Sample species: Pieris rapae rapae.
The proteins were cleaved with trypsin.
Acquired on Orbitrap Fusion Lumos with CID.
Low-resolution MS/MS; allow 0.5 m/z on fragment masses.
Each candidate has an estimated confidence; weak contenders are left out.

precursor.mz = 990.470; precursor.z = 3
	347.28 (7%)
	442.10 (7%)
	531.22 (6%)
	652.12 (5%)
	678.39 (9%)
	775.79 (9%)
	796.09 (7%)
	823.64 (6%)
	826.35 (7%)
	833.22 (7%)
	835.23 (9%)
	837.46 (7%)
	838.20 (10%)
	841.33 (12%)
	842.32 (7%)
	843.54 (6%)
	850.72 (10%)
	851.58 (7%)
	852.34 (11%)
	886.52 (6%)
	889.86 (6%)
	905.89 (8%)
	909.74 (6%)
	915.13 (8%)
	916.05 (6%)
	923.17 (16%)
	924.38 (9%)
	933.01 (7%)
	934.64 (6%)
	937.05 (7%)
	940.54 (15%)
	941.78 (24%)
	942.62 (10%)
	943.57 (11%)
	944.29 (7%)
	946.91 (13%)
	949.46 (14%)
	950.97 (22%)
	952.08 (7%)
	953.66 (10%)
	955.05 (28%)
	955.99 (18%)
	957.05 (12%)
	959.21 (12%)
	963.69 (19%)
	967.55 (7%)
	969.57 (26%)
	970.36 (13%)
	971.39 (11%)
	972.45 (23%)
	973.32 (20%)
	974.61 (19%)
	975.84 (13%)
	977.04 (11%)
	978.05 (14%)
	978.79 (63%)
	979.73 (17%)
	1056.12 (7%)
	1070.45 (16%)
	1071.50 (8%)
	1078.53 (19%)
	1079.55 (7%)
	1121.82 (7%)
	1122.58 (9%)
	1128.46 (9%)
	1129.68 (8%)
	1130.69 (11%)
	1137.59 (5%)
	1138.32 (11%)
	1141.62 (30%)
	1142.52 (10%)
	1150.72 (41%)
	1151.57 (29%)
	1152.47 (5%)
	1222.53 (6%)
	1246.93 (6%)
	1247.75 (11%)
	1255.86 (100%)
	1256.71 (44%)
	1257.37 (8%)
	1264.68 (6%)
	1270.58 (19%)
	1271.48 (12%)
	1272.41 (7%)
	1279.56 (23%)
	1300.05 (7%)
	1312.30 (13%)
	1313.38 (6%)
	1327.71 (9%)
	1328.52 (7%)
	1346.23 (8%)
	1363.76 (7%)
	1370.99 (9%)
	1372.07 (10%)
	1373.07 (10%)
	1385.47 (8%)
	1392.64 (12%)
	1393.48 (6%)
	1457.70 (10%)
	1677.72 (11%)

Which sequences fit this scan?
{"EGEGSPLGSYPC[+57.0215]HNTLEATQYFALSLK": "99%"}

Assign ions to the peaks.
y22²⁺ or b23²⁺: 1255.86
y20²⁺: 1150.72
y10: 1141.62
y8: 969.57
y18²⁺: 1078.53
y11: 1270.58
y9: 1070.45
b24²⁺: 1312.30
y11+i: 1271.48
y25²⁺: 1392.64
y7 or b16-H2O²⁺: 841.33
b16²⁺: 850.72
y10+i: 1142.52
y24²⁺: 1327.71
y6: 678.39
y9+i: 1071.50
b17-H2O²⁺: 905.89
b17²⁺: 915.13
y3: 347.28
y5: 531.22
b21-H2O²⁺: 1137.59

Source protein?
Ricin B lectin domain-containing protein (PIBRA_LOCUS8403, A0A9P0THT1, Pieris brassicae), residues 580 to 606 (other genes whose proteins hold it: 1).

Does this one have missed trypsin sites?
No, none.

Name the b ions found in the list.
b16, b17 and b24.

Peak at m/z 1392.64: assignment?
m/z 1392.64 is y25²⁺: the last 25 residues (EGSPLGSYPCHNTLEATQYFALSLK), charge 2+.